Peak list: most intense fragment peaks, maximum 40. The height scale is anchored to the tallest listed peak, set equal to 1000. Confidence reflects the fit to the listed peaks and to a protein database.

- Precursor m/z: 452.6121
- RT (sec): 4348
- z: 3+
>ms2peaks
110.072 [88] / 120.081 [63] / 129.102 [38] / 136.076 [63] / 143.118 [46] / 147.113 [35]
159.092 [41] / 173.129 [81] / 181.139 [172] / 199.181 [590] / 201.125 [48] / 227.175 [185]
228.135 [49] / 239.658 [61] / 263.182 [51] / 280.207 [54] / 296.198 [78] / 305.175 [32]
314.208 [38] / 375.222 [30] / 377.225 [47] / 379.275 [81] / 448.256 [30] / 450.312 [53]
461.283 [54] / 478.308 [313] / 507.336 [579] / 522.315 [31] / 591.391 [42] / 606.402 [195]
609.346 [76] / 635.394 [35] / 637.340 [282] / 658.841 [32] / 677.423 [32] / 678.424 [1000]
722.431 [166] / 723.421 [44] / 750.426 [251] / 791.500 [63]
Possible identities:
1. DVR[+6.0201]PYIVGAVVR[+6.0201] | 99%
Calculated monoisotopic mass: 1354.8124 Da
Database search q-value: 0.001
Source protein: Leucine-rich repeat-containing protein 47 (LRRC47, Q8N1G4)
Organism: Homo sapiens
Peak identities: 181.139 y1; 280.207 y2; 379.275 y3; 450.312 y4; 507.336 y5; 606.402 y6; 377.225 b3; 637.340 b5; 750.426 b6; 263.182 y2-NH3; 609.346 a5; 722.431 a6; 228.135 VGA internal; 522.315 VR[+6.0201]PY internal; 136.076 immonium Y

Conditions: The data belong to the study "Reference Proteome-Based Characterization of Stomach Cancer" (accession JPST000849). Sample from Homo sapiens. Sample conditions: strain: SNU-1; material: cells; health: stomach cancer; fraction: fraction 7. Cleavage enzyme: trypsin. Which instrument and fragmentation? Q Exactive and HCD.